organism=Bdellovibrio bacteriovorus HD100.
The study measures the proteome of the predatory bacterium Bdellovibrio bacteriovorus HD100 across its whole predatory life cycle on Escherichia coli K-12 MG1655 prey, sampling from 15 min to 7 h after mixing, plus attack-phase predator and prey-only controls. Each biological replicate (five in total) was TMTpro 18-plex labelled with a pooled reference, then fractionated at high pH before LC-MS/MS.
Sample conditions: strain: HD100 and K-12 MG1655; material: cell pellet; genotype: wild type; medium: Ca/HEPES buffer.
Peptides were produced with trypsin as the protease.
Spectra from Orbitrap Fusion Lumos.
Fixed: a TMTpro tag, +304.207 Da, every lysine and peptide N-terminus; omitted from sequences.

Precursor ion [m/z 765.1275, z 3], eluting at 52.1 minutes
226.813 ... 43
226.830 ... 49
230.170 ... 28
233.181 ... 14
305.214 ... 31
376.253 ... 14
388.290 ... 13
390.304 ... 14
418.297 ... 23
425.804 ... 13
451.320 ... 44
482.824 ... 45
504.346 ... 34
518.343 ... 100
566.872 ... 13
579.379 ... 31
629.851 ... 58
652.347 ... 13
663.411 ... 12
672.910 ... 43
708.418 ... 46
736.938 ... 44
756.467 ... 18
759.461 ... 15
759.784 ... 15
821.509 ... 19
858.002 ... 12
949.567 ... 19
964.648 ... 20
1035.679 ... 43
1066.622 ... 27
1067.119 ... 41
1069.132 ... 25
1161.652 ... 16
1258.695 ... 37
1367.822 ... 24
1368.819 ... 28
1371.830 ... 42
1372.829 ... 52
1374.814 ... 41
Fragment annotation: 451.32 (y1 +K); 579.38 (y2 +Q); 708.42 (y3 +E); 821.51 (y4 +I); 949.57 (y5 +Q); 1161.65 (y7 +PD); 1258.70 (y8 +P); 629.85 (y8^2+); 418.30 (b1 +I); 425.80 (b2^2+ +K); 964.65 (b3 +N); 482.82 (b3^2+); 1035.68 (b4 +A); 518.34 (b4^2+); 566.87 (b5^2+ +P); 672.91 (b7^2+ +PD); 736.94 (b8^2+ +Q); 858.00 (b10^2+ +IE); 390.30 (a1); 305.21 (whole tag)
Possible identities:
- IKNAPPDQIEQK (prob. 99%)
Modifications: only the fixed ones | Backbone bonds with an ion: 10 of 11 | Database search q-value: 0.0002 | Protein: ABC transporter ATP-binding protein (ssuB, Q6MJM5) | Position in protein: 106-117 | Protein's organism: Bdellovibrio bacteriovorus | Stretches of unproven order: P6-D7